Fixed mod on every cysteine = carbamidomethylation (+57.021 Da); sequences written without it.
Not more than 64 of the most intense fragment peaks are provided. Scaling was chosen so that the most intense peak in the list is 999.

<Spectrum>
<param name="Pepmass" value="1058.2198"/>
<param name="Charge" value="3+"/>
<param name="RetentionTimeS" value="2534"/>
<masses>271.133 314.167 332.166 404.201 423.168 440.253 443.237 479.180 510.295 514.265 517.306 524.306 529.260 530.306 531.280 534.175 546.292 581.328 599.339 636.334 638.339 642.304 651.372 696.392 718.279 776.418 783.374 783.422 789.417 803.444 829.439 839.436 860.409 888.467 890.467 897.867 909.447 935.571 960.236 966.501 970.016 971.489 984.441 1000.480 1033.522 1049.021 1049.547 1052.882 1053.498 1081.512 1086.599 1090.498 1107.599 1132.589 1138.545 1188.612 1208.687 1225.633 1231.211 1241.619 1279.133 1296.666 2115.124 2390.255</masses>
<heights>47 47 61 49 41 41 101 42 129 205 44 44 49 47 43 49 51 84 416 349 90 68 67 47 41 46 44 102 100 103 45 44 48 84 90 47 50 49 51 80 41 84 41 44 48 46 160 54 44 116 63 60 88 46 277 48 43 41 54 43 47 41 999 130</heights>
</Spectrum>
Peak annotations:
- 636.334: y6
- 966.501: y10
- 1081.512: y11
- 1138.545: y12
- 789.417: y17++
- 1033.522: y22++
- 2390.255: y26
- 599.339: b6
- 696.392: b7
- 783.422: b8
- 1107.599: b12
- 1279.133: y28-NH3++
- 510.295: b5-H2O
- 581.328: b6-H2O
Call: TLLEAAPSPGAVVNTSSIAGVVGN[Deamidated]GSSVPYAASK (prob. 90%)
Mods: deamidation on N24
Molecular formula: C138H226N36O49
Theoretical neutral mass: 3171.6299 Da
Mass error: +2.4 ppm
Bond coverage: 9 of 33
Species: Caulobacter vibrioides
Precursor neutral mass: 3171.638 Da
Order not shown by the fragments: T1-A6, P9-V12, V13-S17, I18-V22, G25-V28, P29-K34

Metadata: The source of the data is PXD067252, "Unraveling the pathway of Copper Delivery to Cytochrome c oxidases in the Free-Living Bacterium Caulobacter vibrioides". The sample was taken from Caulobacter vibrioides NA1000. Recorded for this sample: strain: NA1000; material: whole cells. Enzyme used for proteolysis: trypsin. The peptides were measured on timsTOF Pro.